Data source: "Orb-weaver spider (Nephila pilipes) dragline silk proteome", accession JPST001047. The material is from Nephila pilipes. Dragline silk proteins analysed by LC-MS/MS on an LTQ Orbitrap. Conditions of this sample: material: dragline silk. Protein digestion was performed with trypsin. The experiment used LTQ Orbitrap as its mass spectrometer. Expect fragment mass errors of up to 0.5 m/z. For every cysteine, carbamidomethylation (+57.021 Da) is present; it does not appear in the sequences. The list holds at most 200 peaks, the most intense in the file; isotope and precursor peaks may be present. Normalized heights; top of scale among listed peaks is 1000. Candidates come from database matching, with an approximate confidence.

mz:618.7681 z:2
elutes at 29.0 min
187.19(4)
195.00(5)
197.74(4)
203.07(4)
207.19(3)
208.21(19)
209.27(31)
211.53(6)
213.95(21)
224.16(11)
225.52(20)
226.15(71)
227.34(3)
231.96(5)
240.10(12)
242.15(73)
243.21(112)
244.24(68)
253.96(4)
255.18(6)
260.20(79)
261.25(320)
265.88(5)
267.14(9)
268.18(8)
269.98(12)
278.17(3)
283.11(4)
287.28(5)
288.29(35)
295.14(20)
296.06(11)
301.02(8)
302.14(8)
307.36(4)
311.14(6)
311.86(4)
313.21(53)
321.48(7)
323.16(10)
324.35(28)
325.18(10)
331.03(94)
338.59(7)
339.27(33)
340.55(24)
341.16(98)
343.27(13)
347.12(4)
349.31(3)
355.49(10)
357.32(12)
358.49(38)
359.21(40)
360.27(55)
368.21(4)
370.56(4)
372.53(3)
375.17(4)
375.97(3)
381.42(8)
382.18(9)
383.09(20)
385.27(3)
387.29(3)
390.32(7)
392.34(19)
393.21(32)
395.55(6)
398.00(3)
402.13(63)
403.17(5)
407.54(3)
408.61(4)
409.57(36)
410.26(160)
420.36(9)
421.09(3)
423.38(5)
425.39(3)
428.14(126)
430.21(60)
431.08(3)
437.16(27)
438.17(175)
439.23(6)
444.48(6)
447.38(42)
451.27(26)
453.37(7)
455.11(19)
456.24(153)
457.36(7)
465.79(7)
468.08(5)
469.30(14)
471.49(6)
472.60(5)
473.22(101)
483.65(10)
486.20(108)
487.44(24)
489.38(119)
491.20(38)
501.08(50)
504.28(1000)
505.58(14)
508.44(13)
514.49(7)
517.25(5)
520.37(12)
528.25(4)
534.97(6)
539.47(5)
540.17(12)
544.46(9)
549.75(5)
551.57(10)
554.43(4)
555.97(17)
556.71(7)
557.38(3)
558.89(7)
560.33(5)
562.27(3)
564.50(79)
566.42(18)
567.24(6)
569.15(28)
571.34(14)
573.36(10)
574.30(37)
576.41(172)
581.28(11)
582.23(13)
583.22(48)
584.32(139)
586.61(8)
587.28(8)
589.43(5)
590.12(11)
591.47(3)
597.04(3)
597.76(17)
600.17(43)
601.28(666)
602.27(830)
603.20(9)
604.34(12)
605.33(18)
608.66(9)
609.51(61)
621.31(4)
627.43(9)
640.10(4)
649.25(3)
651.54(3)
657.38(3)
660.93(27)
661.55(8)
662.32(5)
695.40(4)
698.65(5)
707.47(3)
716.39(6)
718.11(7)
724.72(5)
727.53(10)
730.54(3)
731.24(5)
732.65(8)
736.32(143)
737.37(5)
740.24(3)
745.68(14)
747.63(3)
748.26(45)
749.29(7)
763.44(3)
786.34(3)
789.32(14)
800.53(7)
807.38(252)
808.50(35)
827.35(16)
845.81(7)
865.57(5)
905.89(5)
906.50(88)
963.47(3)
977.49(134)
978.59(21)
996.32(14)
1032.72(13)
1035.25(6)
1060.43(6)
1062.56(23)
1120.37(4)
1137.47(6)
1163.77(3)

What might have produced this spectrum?
VCAVACSPGCR (confident)

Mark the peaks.
242.15 [b2-18], 260.20 [b2], 313.21 [b3-18], 331.03 [b3], 430.21 [b4], 431.08 [b4 isotope], 473.22 [a5], 489.38 [y4], 576.41 [y5], 736.32 [y6], 737.37 [y6 isotope], 748.26 [b7], 749.29 [b7 isotope], 807.38 [y7], 808.50 [y7 isotope], 906.50 [y8], 977.49 [y9], 978.59 [y9 isotope], 1062.56 [b10]